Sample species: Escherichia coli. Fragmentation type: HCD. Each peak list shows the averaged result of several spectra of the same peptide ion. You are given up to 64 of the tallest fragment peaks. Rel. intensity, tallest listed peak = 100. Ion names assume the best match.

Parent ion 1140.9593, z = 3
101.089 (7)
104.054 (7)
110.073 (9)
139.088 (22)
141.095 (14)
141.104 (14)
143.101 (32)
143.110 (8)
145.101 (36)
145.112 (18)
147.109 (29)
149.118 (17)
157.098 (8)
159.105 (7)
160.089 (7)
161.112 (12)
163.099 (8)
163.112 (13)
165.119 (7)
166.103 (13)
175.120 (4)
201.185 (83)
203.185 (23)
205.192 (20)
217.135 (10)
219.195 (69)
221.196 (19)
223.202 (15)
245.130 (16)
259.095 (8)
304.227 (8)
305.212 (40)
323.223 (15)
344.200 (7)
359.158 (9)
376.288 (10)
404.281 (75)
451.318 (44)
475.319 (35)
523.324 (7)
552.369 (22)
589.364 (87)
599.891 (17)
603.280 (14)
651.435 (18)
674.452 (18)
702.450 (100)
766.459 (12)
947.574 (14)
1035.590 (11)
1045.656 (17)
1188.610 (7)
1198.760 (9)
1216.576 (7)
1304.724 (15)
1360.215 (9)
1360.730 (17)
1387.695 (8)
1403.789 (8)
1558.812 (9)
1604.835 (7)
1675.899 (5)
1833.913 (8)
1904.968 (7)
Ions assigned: 451.318 = y1 +K(itraq8) | 552.369 = y2 +T | 651.435 = y3 +V | 766.459 = y4 +D | 1198.760 = y5 +K(itraq8) | 599.891 = y5++ | 1604.835 = y8 +C(cam)MD | 1675.899 = y9 +A | 1904.968 = y12 +ASA | 1188.610 = y17++ | 1360.215 = y20++ +PFV | 404.281 = b1 +(itraq8)-V | 475.319 = b2 +A | 589.364 = b3 +N | 702.450 = b4 +L | 1045.656 = b7 +PFV | 1304.724 = b10 +GSD | 1403.789 = b11 +V | 376.288 = a1 | 674.452 = a4 | 157.098 = int(VG) | 217.135 = int(PF-CO) | 245.130 = int(PF) | 344.200 = int(PFV) | 359.158 = int(VGSD) | 603.280 = int(PFVGSD) | 104.054 = immonium M | 305.212 = cleaved tag | 1360.730 = y20++ 13C
Peptide: (itraq8)-VANLPFVGSDVLASAAC(cam)MDK(itraq8)DVTK(itraq8) (0.99)
Chemical formula: C129[13C]21H250N37[15N]3O45S2
Bonds covered: 15 of 23
Source protein: D-alanine--D-alanine ligase A (ddlA, P0A6J8)
Location: 122-145
Species: Escherichia coli